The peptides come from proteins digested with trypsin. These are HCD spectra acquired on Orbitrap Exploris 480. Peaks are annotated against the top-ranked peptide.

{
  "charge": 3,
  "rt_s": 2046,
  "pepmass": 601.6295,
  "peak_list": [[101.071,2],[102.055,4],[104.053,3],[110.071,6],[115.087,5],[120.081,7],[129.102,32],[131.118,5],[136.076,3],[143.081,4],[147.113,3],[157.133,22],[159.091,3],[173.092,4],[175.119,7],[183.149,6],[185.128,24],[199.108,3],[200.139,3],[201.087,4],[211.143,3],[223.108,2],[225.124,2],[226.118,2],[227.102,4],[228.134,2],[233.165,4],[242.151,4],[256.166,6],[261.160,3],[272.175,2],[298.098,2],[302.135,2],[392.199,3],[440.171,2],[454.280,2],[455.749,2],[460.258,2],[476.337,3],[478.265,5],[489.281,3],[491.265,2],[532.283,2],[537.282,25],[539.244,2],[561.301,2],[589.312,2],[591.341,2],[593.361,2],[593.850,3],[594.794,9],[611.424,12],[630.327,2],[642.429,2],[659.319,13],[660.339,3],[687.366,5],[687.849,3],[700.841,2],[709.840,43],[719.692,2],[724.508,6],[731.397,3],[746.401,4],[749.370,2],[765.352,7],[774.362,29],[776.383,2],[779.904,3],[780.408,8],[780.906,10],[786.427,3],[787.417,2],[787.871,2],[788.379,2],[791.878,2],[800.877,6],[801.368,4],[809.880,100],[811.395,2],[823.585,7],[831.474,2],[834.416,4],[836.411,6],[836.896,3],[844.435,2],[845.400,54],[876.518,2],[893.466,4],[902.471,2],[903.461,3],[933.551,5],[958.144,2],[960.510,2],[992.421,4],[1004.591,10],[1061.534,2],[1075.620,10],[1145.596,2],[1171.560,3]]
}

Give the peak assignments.
175.119: y1 +R, 455.749: y7²⁺, 537.282: y8²⁺ +Y, 594.794: y9²⁺ +D, 659.319: y10²⁺ +E, 709.840: y11²⁺ +T, 774.362: y12²⁺ +E, 809.880: y13²⁺ +A, 845.400: y14²⁺ +A, 185.128: b2 +LA, 256.166: b3 +A, 746.401: y6-NH3, 893.466: y7-NH3, 1171.560: y9-NH3, 700.841: y11-H2O²⁺, 765.352: y12-H2O²⁺, 800.877: y13-H2O²⁺, 801.368: y13-NH3²⁺, 157.133: a2, 115.087: int AA-CO, 143.081: int AA, 173.092: int AE-CO, 201.087: int AE, 302.135: int AET, 102.055: imm(E), 104.053: imm(M), 120.081: imm(F), 136.076: imm(Y)

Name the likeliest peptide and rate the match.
{"LAAETEDYFSRLMTR": "99%"}
Apparently also in the isolation window: KAAGSFLALLGR (2+), giving 200.139: b2, 642.429: y6, 933.551: y9, 1004.591: y10, 1075.620: y11